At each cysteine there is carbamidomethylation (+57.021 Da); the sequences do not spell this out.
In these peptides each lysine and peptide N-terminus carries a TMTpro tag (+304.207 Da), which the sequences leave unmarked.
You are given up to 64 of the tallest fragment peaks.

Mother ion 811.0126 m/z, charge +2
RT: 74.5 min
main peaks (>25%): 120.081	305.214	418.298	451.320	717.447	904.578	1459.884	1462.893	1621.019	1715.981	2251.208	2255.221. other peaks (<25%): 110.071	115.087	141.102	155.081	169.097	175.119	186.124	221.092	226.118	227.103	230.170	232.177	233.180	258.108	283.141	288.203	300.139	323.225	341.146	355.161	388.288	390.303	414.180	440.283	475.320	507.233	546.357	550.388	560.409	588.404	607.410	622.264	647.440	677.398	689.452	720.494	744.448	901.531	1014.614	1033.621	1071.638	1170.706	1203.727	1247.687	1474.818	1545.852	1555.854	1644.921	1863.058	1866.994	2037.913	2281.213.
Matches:
- IGIEPSLGVK (almost certain)
Chemical formula: C62[13C]14H131N13[15N]4O20; Calculated monoisotopic mass: 1620.0107 Da; Error: -0.1 ppm; Precursor neutral mass: 1620.011 Da; Cleavage: one end was not made by the enzyme; Order not fixed by the main ion series: P5-S6
Peak identities: whole tag = 305.21, a1 = 390.30, b1 = 418.30, y1 = 451.32, b2 = 475.32, y2 = 550.39, a3 = 560.41, b3 = 588.40, y3 = 607.41, a4 = 689.45, b4 = 717.45, y4 = 720.49, b6 = 901.53, y6 = 904.58, b7 = 1014.61, y7 = 1033.62, b8 = 1071.64, b9 = 1170.71, y9 = 1203.73, prec = 1621.02

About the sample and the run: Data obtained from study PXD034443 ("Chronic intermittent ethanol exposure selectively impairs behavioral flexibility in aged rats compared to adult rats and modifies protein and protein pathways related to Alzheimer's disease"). This one is from Rattus norvegicus. Experimental condition: material: hippocampus; time: aged (70 weeks old at start); tmt mix: ethanol gavage and water gavage rats; fraction: 11. The peptides come from proteins digested with trypsin. Which instrument? Q Exactive HF.